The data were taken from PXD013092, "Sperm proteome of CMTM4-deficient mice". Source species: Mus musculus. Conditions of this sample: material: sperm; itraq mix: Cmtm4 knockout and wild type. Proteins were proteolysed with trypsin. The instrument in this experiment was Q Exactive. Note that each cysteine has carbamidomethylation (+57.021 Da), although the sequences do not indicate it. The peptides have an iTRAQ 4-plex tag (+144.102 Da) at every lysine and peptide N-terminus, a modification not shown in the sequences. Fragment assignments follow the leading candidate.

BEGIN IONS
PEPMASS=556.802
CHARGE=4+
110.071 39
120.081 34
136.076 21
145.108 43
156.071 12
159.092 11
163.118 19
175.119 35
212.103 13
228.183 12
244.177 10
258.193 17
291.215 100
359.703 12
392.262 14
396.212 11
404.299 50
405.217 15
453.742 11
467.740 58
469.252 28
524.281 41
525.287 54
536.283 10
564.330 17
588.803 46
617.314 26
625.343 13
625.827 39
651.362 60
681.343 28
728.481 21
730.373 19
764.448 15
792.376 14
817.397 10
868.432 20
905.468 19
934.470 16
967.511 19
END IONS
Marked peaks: 291.215 y1; 404.299 y2; 564.330 y3; 651.362 y4; 764.448 y5; 359.703 b4^2; 934.470 b6; 467.740 b6^2; 524.281 b7^2; 588.803 b8^2; 617.314 b9^2; 681.343 b10^2; 145.108 whole tag
Matches:
1. AKDDSELEGQVISCLK, 0.99
Modified residues: only the fixed ones
Chemical formula: C86[13C]9H162N23[15N]3O32S
Calculated monoisotopic mass: 2223.1782 Da
Matched intensity: 49%
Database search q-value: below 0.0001
Protein: Golgi apparatus protein 1 (Glg1, Q61543)
Residues: 953-968
Organism: Mus musculus
Neutral mass: 2223.179 Da